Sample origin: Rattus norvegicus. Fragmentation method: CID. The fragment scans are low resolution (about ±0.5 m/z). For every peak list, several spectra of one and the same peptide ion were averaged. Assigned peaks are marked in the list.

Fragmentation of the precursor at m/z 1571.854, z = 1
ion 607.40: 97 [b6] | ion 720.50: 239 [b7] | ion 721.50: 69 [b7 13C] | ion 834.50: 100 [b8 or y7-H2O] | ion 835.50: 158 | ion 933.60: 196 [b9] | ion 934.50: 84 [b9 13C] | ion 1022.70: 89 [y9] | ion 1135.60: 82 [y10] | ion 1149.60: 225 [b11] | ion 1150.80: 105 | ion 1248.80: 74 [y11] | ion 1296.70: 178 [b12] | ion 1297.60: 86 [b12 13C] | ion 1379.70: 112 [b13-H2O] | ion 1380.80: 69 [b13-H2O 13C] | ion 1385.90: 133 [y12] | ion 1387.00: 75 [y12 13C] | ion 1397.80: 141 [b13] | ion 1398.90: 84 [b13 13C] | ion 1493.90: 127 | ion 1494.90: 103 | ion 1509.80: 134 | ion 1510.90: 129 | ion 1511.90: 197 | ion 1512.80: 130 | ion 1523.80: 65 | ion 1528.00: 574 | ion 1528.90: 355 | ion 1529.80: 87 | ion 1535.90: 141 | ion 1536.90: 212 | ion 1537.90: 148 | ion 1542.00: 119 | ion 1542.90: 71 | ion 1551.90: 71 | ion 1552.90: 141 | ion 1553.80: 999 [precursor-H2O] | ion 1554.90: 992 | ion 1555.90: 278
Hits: {"VSHLLGINVTDFTR": "99%"}
Modified residues: none
Calculated mass: 1570.8467 Da
Explained intensity: 42%
Protein: Myosin-9 (Myh9, Q62812)
Organism: Rattus norvegicus